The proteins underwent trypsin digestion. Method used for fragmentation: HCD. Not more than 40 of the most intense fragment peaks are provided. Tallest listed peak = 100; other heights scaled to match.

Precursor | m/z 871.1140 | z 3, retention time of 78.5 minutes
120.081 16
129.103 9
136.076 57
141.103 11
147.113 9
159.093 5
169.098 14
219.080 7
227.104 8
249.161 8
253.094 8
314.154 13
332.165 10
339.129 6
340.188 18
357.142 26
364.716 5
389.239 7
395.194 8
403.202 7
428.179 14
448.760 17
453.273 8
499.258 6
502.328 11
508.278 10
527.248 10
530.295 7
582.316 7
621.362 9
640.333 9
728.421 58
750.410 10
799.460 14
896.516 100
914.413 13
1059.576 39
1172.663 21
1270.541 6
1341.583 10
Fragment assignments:
136.08	imm. Y
357.14	int PGSD
120.08	imm. F
428.18	int PGSDA
914.41	b(8)+
314.15	b(3)-H2O+
502.33	y(4)+
527.25	int PGSDAV
1341.58	b(13)+
332.17	b(3)+
147.11	y(1)+
129.10	y(1)-H2O+
389.24	y(3)+
219.08	b(2)+
403.20	b(4)+
1270.54	b(12)+
Match: MSIASFYNPGSDAVIYPAPQLLEK (prob. 90%)
Mods: none
Elemental formula: C120H183N27O36S
Matched intensity: 36%
Order taken from the database: M1-S2, S5-N8, P9-D12, V14-Q20, L22-E23